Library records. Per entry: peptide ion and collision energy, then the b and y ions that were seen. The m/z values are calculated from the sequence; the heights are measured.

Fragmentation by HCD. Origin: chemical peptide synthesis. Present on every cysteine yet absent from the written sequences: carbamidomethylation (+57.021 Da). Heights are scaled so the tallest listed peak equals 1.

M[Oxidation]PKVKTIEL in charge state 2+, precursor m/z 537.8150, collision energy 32
132.102	0.44 <y1>
245.095	0.20 <b2>
261.145	0.23 <y2>
373.190	0.15 <b3>
407.746	0.24 <b7++>
415.771	0.09 <y7++>
464.297	0.23 <y8++>
472.259	1.00 <b4>
472.268	1.00 <b8++>
600.354	0.12 <b5>
603.371	0.22 <y5>
701.401	0.14 <b6>
702.440	0.43 <y6>
814.486	0.32 <b7>
830.535	0.28 <y7>
927.587	0.19 <y8>
943.528	0.06 <b8>

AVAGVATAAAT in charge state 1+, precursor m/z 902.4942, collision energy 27
171.113	0.04 <b2>
191.103	0.02 <y2>
242.150	0.08 <b3>
262.140	0.03 <y3>
299.171	0.64 <b4>
333.177	0.02 <y4>
398.240	0.64 <b5>
434.225	0.09 <y5>
469.277	0.75 <b6>
505.262	0.12 <y6>
570.325	0.56 <b7>
604.330	0.01 <y7>
641.362	0.84 <b8>
661.352	0.03 <y8>
712.399	1.00 <b9>
732.389	0.06 <y9>
783.436	0.41 <b10>

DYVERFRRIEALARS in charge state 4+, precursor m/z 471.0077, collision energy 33
106.050	0.08 <y1>
223.640	0.04 <y4++>
262.151	0.04 <y2>
279.098	0.37 <b2>
332.158	0.04 <b5++>
333.188	0.46 <y3>
357.884	0.01 <y9+++>
374.865	0.18 <b8+++>
378.166	0.06 <b3>
380.222	0.04 <y7++>
406.907	0.07 <y10+++>
412.560	0.04 <b9+++>
446.272	0.30 <y4>
455.574	0.50 <b10+++>
458.941	0.81 <y11+++>
479.253	0.08 <b11+++>
501.955	0.27 <y12+++>
516.948	0.10 <b12+++>
517.309	0.47 <y5>
534.978	1.00 <y13+++>
536.323	0.01 <y9++>
540.627	0.26 <b13+++>
561.794	0.03 <b8++>
589.332	0.11 <y14+++>
592.660	0.03 <b14+++>
646.352	0.08 <y6>
759.436	0.06 <y7>
810.436	0.03 <b13++>

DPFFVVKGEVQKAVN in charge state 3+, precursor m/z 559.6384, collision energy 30
133.061	0.44 <y1>
213.087	0.51 <b2>
232.129	0.12 <y2>
303.166	0.03 <y3>
360.155	0.46 <b3>
394.219	0.16 <y7++>
431.261	0.12 <y4>
486.777	0.32 <y9++>
507.224	0.14 <b4>
536.311	0.37 <y10++>
559.320	0.17 <y5>
585.846	0.59 <y11++>
606.292	0.10 <b5>
658.388	0.11 <y6>
659.380	1.00 <y12++>
705.361	0.05 <b6>
723.393	0.04 <b13++>
732.914	0.52 <y13++>
844.452	0.31 <y8>
972.547	0.12 <y9>
1071.616	0.04 <y10>

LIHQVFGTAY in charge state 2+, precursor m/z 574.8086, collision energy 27
182.081	1.00 <y1>
227.175	0.03 <b2>
253.118	0.52 <y2>
354.166	0.03 <y3>
364.234	0.09 <b3>
369.719	0.01 <b6++>
398.229	0.01 <b7++>
411.187	0.03 <y4>
448.753	0.09 <b8++>
484.272	0.05 <b9++>
492.293	0.18 <b4>
558.256	0.04 <y5>
591.361	0.35 <b5>
657.324	0.01 <y6>
738.430	0.21 <b6>
795.451	0.14 <b7>
896.499	0.33 <b8>
922.442	0.02 <y8>
967.536	0.28 <b9>

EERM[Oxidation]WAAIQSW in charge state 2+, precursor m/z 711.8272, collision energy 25
205.097	0.38 <y1>
259.092	0.01 <b2>
292.129	0.98 <y2>
410.176	0.03 <b6++>
415.194	0.02 <b3>
420.188	0.34 <y3>
445.695	0.13 <b7++>
502.237	0.16 <b8++>
533.272	0.08 <y4>
562.229	0.04 <b4>
566.266	0.16 <b9++>
604.309	0.05 <y5>
609.782	0.27 <b10++>
647.306	0.02 <y10++>
675.346	0.02 <y6>
748.308	0.11 <b5>
819.345	0.30 <b6>
861.425	0.01 <y7>
890.383	0.66 <b7>
1003.467	1.00 <b8>
1131.525	0.89 <b9>
1164.562	0.02 <y9>
1218.557	0.21 <b10>

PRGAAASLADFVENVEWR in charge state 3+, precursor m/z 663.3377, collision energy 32
175.119	0.70 <y1>
361.198	0.37 <y2>
362.709	0.12 <b8++>
455.741	0.60 <b10++>
490.241	0.20 <y3>
524.294	0.13 <b6>
529.275	0.14 <b11++>
589.309	0.18 <y4>
611.326	0.30 <b7>
703.352	0.47 <y5>
724.410	0.30 <b8>
795.447	0.20 <b9>
832.395	1.00 <y6>
910.474	0.94 <b10>
931.463	0.47 <y7>
1057.542	0.27 <b11>
1264.596	0.09 <y10>

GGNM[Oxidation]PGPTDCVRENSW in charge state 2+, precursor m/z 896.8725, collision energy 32
115.050	0.05 <b2>
205.097	0.05 <y1>
229.093	0.69 <b3>
292.129	0.07 <y2>
376.129	0.57 <b4>
406.172	0.02 <y3>
473.181	0.04 <b5>
530.203	0.05 <b6>
632.275	0.15 <y10++>
660.786	0.05 <y11++>
691.316	0.22 <y5>
709.312	0.78 <y12++>
782.830	0.07 <y13++>
790.384	0.06 <y6>
794.828	0.01 <b15++>
950.415	0.27 <y7>
1065.442	0.14 <y8>
1166.490	0.05 <y9>
1258.530	0.03 <b12>
1263.542	0.42 <y10>
1320.564	0.24 <y11>
1417.616	1.00 <y12>

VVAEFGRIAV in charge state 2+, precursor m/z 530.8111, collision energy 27
118.086	0.07 <y1>
189.123	0.04 <y2>
199.144	0.36 <b2>
270.181	0.12 <b3>
380.211	0.03 <b7++>
399.224	0.09 <b4>
431.743	0.03 <y8++>
436.753	0.02 <b8++>
481.277	0.02 <y9++>
515.330	0.12 <y5>
662.398	0.31 <y6>
759.415	0.03 <b7>
791.441	0.21 <y7>
862.478	1.00 <y8>
872.499	0.05 <b8>
943.536	0.02 <b9>
961.547	0.08 <y9>